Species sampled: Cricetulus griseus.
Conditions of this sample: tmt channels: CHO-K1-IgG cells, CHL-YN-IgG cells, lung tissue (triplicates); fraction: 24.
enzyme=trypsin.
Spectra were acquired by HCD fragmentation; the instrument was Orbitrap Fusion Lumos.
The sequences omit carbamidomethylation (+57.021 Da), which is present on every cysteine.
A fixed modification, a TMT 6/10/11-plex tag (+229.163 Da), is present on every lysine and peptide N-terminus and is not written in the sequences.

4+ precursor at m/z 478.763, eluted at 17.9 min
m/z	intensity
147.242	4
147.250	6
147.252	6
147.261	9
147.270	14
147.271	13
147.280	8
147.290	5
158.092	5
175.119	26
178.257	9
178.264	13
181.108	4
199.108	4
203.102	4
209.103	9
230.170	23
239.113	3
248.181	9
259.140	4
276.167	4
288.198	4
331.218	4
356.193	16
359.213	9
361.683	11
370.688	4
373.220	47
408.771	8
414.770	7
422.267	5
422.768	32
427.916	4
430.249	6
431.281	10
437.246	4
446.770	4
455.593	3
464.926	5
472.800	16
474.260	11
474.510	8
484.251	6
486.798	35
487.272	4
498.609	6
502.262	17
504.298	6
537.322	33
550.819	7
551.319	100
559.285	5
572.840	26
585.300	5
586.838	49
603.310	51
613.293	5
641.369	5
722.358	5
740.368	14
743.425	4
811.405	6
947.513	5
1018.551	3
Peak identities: 551.32 -> b6^2; 603.31 -> y5; 586.84 -> b7^2; 373.22 -> y3; 486.80 -> b5^2; 422.77 -> b4^2; 175.12 -> y1; 230.17 -> whole tag; 502.26 -> y4; 356.19 -> y3-NH3; 740.37 -> y6; 474.26 -> precursor-H2O^4; 361.68 -> y6-H2O^2; 359.21 -> b1; 209.10 -> int AH; 474.51 -> precursor-NH3^4; 430.25 -> b2; 484.25 -> y4-H2O; 811.41 -> y7; 722.36 -> y6-H2O; 585.30 -> y5-H2O; 158.09 -> y1-NH3; 370.69 -> y6^2; 181.11 -> int AH-CO; 487.27 -> b3; 276.17 -> y2; 259.14 -> y2-NH3; 199.11 -> int PT; 331.22 -> a1; 437.25 -> b8^3; 239.11 -> int HT
Best hit: EAGKQEAHTEPTR
Estimated confidence: 0.99
Modified residues: only the fixed ones | Elemental formula: C75[13C]8H136N22[15N]2O27 | Calculated monoisotopic mass: 1911.0216 Da | Matched intensity: 66% | Backbone bonds with an ion: 12 of 12 | Order not fixed by the main ion series: none